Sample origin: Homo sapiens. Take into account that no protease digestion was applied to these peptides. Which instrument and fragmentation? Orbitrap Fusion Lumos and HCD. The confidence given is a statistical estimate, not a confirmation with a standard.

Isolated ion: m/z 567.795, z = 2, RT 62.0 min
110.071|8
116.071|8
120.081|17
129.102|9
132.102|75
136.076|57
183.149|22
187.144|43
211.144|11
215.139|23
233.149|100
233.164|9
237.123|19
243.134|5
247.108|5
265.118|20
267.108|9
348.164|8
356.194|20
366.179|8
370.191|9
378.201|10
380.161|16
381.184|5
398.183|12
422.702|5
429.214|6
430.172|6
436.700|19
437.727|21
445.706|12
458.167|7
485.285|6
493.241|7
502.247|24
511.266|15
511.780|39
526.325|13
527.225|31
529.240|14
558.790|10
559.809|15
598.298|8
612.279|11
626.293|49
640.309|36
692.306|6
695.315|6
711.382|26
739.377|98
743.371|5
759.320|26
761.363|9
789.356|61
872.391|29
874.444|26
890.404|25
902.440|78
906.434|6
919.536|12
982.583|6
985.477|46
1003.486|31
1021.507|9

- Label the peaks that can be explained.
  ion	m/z
y1 +I	132.102
y2 +T	233.149
y8	1021.507
b2 +LP	211.144
b4 +YH	511.266
b5 +E	640.309
b6 +V	739.377
b6^2	370.191
b7 +Y	902.440
b8 +T	1003.486
b8^2	502.247
y2-18	215.139
y3-18	378.201
y6-18	743.371
y7-18	906.434
b3-18	356.194
b8-18	985.477
b8-18^2	493.241
a2	183.149
a6	711.382
a7	874.444
prec-18^2	558.790
internal YT-28	237.123
internal YT-18	247.108
internal YT	265.118
internal HE	267.108
internal HEV-18	348.164
internal HEV	366.179
internal PYH	398.183
internal YHE	430.172
internal PYHE	527.225
internal YHEV	529.240
internal PYHEV	626.293
internal PYHEVY	789.356
imm H	110.071
imm Y	136.076

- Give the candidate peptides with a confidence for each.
  LPYHEVYTI (secure, 99%)

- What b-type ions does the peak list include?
  b2, b4, b5, b6, b7 and b8.

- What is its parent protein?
  C-type mannose receptor 2 (MRC2, Q9UBG0), residues 170 to 178.

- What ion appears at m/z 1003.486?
  m/z 1003.486 corresponds to b8, i.e. the first 8 residues (LPYHEVYT), charge 1+.